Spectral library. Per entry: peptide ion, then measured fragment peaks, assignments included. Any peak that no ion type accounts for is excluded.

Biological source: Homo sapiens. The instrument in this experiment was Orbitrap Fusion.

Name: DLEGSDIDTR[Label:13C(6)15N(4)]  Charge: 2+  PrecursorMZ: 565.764
(902.391, 41) "y8";
(884.385, 13) "y8-H2O";
(773.353, 56) "y7";
(716.328, 8) "y6";
(629.310, 9) "y5";
(514.284, 10) "y4";
(401.197, 10) "y3";
(286.172, 39) "y2";
(229.116, 22) "b2";
(201.121, 100) "a2";
(185.125, 5) "y1"
Assignment confidence: 0.99

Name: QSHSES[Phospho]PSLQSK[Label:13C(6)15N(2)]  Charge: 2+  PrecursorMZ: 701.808
(1144.432, 9) "b10-NH3";
(1089.534, 10) "y10-H3PO4";
(1050.455, 23) "y9";
(952.479, 39) "y9-H3PO4";
(865.447, 18) "y8-H3PO4";
(834.383, 12) "y7";
(736.407, 21) "y7-H3PO4";
(693.298, 68) "precursor-NH3^2";
(692.801, 32) "precursor-H2O^2";
(667.386, 100) "y6";
(653.318, 32) "precursor-H3PO4^2 isotope";
(652.818, 26) "precursor-H3PO4^2";
(649.373, 10) "y6-H2O";
(639.252, 11) "b6-H3PO4 isotope";
(638.258, 23) "b6-H3PO4";
(594.264, 33) "y10^2";
(588.789, 8) "y11-H3PO4^2";
(585.259, 11) "y10-H2O^2";
(552.209, 12) "b5-NH3";
(551.220, 10) "b5-H2O";
(545.274, 34) "y10-H3PO4^2";
(483.302, 18) "y4";
(423.162, 29) "b4-NH3";
(370.218, 34) "y3";
(353.192, 27) "y3-NH3";
(353.154, 9) "b3";
(352.206, 27) "y3-H2O";
(336.130, 29) "b3-NH3";
(335.146, 19) "b3-H2O";
(242.159, 87) "y2";
(225.098, 17) "int. SH";
(224.148, 18) "y2-H2O";
(216.096, 8) "b2";
(198.087, 18) "b2-H2O";
(155.127, 28) "y1";
(137.116, 26) "y1-H2O"
Assignment confidence: 0.98

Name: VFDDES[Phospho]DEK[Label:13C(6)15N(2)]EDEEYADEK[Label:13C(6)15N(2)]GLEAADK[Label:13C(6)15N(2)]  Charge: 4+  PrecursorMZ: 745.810
(1325.648, 6) "y12";
(1162.585, 14) "y11";
(1091.548, 18) "y10";
(1046.977, 6) "y18^2";
(982.457, 8) "y17^2";
(976.525, 12) "y9";
(961.048, 8) "y24^3";
(914.409, 11) "y16^2";
(912.031, 11) "y23^3";
(849.884, 7) "y15^2";
(847.483, 14) "y8";
(835.355, 5) "y21^3";
(792.365, 6) "y14^2";
(727.851, 5) "y13^2";
(711.375, 46) "y7";
(698.327, 4) "y18^3";
(663.330, 15) "y12^2";
(654.352, 4) "y6";
(581.799, 10) "y11^2";
(546.281, 8) "y10^2";
(541.270, 9) "y5";
(488.768, 14) "y9^2";
(479.762, 13) "y9-H2O^2";
(424.246, 10) "y8^2";
(412.228, 18) "y4";
(378.129, 7) "int. FDD";
(374.120, 4) "int. EDE";
(362.171, 4) "b3";
(360.105, 4) "int. DDE";
(350.134, 4) "int. YAD";
(341.191, 11) "y3";
(270.154, 21) "y2";
(263.102, 8) "int. FD";
(247.144, 22) "b2";
(245.076, 7) "int. DE";
(235.108, 8) "int. YA";
(231.061, 7) "int. DD";
(219.149, 100) "a2";
(155.127, 18) "y1";
(137.116, 34) "y1-H2O";
(136.075, 26) "imm Y";
(120.080, 86) "imm F"
Assignment confidence: 0.99